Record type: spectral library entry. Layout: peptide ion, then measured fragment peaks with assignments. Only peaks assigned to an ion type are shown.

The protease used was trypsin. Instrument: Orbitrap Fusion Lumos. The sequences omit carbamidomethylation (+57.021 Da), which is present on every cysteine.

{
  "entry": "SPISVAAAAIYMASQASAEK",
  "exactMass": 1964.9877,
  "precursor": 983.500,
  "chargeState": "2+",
  "mz": [367.197, 280.166, 298.175, 1085.491, 720.352, 1269.610, 466.265, 185.092, 385.207, 791.389, 922.427, 1340.644, 505.262, 434.223, 157.097, 1482.724, 1411.685, 183.149, 1198.577, 347.191, 555.313, 211.144, 537.302, 258.144, 633.318, 616.296, 456.283, 397.241, 484.273, 626.351, 276.154, 768.421, 285.156, 136.076, 358.172, 147.113, 697.387, 468.283, 750.418, 608.344, 287.135, 214.118, 329.181, 366.148, 256.162, 419.225],
  "intensity": [100, 76, 66, 64, 52, 47, 47, 43, 42, 41, 40, 39, 39, 39, 38, 37, 36, 33, 32, 26, 23, 22, 20, 20, 19, 17, 16, 16, 15, 14, 14, 13, 13, 13, 12, 12, 11, 10, 10, 10, 9, 9, 9, 8, 8, 7],
  "ann": ["b4-H2O", "b3-H2O", "b3", "y10", "y7", "y12", "b5-H2O", "b2", "b4", "y8", "y9", "y13", "y5", "y4", "a2", "y15", "y14", "internal PI-CO", "y11", "y3", "b6", "internal PI", "b6-H2O", "y2-H2O", "y6", "y6-NH3", "a5", "internal PISV", "b5", "b7", "y2", "b9", "internal AAAA", "immonium Y", "internal ASQA", "y1", "b8", "internal PISVA", "b9-H2O", "b7-H2O", "internal ASQ", "internal AAA", "y3-H2O", "internal YMA", "internal AAI", "internal AAIY"]
}
Reliability: 99%

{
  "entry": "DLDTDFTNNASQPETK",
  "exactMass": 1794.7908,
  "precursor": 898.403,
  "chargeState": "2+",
  "mz": [474.255, 201.123, 248.160, 229.118, 1089.507, 344.143, 689.347, 217.082, 760.385, 585.287, 988.471, 314.098, 328.151, 332.110, 874.418, 230.149, 227.102, 120.080, 542.211, 199.071, 359.193, 584.301, 456.248, 1236.571, 129.102, 1351.603, 445.196, 147.112, 216.097, 189.087, 479.173, 560.226, 199.106, 130.086],
  "intensity": [100, 49, 29, 22, 18, 16, 14, 14, 13, 13, 12, 10, 9, 9, 8, 8, 8, 7, 7, 7, 6, 6, 5, 5, 5, 5, 5, 4, 4, 4, 4, 3, 3, 2],
  "ann": ["y4", "a2", "y2", "b2", "y10", "b3", "y6", "internal DT", "y7", "y5-NH3", "y9", "internal DTD-H2O", "internal PET", "internal DTD", "y8", "y2-H2O", "internal PE", "immonium F", "b5-H2O", "internal DT-H2O", "y3-H2O", "y5-H2O", "y4-H2O", "y11", "y1-H2O", "y12", "b4", "y1", "internal TN", "internal DT-CO", "internal DTDF", "b5", "internal PE-CO", "y1-NH3"]
}
Reliability: 99%

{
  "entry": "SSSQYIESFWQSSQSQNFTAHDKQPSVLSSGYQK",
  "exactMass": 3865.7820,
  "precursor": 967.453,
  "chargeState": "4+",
  "mz": [2524.203, 1065.553, 2437.163, 159.092, 216.098, 669.321, 2222.065, 782.400, 175.071, 2635.210, 553.226, 315.144, 136.075, 120.080, 1318.124, 101.070, 147.076, 1254.108, 379.159, 372.152, 582.291, 390.162, 495.255, 198.087, 258.144, 1175.565, 243.134, 275.172, 292.128, 1321.701, 535.212, 129.102, 284.159, 1103.024, 303.129, 1436.743, 873.430, 536.203, 334.154, 1167.060, 1003.995, 264.133, 550.232],
  "intensity": [100, 79, 54, 52, 45, 39, 33, 28, 24, 24, 23, 20, 18, 17, 16, 14, 14, 13, 12, 12, 12, 12, 11, 10, 10, 9, 9, 9, 9, 9, 9, 8, 8, 8, 8, 8, 8, 7, 7, 7, 7, 7, 6],
  "ann": ["y23", "y10", "y22", "immonium W", "internal SQ", "y6", "y20", "y7", "b2", "y24-NH3", "b5", "internal WQ", "immonium Y", "immonium F", "y24-NH3(2+)", "immonium Q", "a2", "y23-NH3(2+)", "internal SQY", "b4-H2O", "y5", "b4", "y4", "internal SQ-H2O", "y2-NH3", "y21(2+)", "internal IE", "y2", "internal QY", "y12", "b5-H2O", "y1-H2O", "internal PSV", "y20-NH3(2+)", "internal SSQ", "y13", "y16(2+)", "b5-NH3", "internal FW", "y21-NH3(2+)", "y18(2+)", "internal QY-CO", "internal ESFW"]
}
Reliability: 99%

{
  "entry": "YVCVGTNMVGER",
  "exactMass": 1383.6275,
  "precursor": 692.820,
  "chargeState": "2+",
  "mz": [863.402, 1122.500, 235.144, 962.470, 136.076, 232.111, 133.043, 423.168, 263.139, 806.381, 260.106, 705.333, 361.183, 175.119, 1104.489, 460.251, 1105.477, 846.381, 591.292, 845.392, 317.127, 395.174, 404.158, 945.452, 344.157, 944.463, 688.308, 443.224],
  "intensity": [100, 67, 44, 42, 32, 26, 20, 20, 15, 13, 11, 10, 10, 7, 7, 6, 5, 5, 4, 4, 3, 3, 2, 2, 2, 2, 2, 1],
  "ann": ["y8", "y10", "a2", "y9", "immonium Y", "internal VC-CO", "immonium C(cam)", "b3", "b2", "y7", "internal VC", "y6", "y3", "y1", "y10-H2O", "y4", "y10-NH3", "y8-NH3", "y5", "y8-H2O", "internal CVG", "a3", "internal GTNM", "y9-NH3", "y3-NH3", "y9-H2O", "y6-NH3", "y4-NH3"]
}
Reliability: 99%